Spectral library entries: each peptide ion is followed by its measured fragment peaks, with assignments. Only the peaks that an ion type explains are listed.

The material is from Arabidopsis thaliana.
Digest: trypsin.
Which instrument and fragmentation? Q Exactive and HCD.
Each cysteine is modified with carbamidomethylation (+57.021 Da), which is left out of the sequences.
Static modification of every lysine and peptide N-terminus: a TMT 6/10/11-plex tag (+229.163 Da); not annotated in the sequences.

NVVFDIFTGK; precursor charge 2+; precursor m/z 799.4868
1) 120.0830		45.9 imm(F)
2) 230.1740		100.0 cleaved tag
3) 344.2188		57.5 b1
4) 376.2810		32.3 y1
5) 415.2942		27.3 a2
6) 433.3039		16.4 y2
7) 443.2908		51.1 b2
8) 514.3654		6.2 a3
9) 534.3537		22.6 y3
10) 542.3602		33.2 b3
11) 681.4280		22.8 y4
12) 689.4359		11.5 b4
13) 790.4866		6.4 p-H2O^2
14) 790.9772		8.8 p-NH3^2
15) 794.5104		25.8 y5
16) 804.4599		62.7 b5
17) 909.5466		20.3 y6
18) 917.5457		21.6 b6
19) 1056.6149		22.4 y7
20) 1064.6270		12.2 b7
21) 1155.6968		11.6 y8
Confidence in the match: very high